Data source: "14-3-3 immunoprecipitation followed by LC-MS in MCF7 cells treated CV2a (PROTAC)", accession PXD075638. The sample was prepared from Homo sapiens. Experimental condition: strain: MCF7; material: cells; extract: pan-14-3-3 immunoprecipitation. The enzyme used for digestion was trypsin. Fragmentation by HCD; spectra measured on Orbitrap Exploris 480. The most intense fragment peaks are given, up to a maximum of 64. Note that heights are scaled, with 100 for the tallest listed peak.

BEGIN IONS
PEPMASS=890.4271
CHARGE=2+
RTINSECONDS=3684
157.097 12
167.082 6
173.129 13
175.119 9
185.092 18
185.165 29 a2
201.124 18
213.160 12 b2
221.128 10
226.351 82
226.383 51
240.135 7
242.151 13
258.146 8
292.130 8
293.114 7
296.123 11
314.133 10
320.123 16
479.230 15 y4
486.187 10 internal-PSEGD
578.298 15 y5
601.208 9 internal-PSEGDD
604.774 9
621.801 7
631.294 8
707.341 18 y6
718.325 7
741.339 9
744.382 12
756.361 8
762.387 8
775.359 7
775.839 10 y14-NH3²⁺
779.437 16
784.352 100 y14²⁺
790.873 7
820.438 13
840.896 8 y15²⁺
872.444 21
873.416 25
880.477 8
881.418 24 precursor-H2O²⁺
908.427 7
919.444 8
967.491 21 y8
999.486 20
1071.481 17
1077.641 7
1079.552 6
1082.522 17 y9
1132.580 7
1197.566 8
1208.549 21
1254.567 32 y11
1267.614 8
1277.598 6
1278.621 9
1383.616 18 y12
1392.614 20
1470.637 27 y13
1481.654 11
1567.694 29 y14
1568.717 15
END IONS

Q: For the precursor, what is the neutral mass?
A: In daltons, 1778.840, from (m/z − 1.00728) × 2.

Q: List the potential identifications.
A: VLPSEGDDFLEVNSMK
Conf.: firm
Other contenders: none
Looks chimeric with: SLVSWHYC(cam)MIDIEK/2 at m/z 890.92, with 201.12 -> b2 | 908.43 -> y7 | 1071.48 -> y8 | 1208.55 -> y9 | 1392.61 -> b11 | 1481.65 -> y11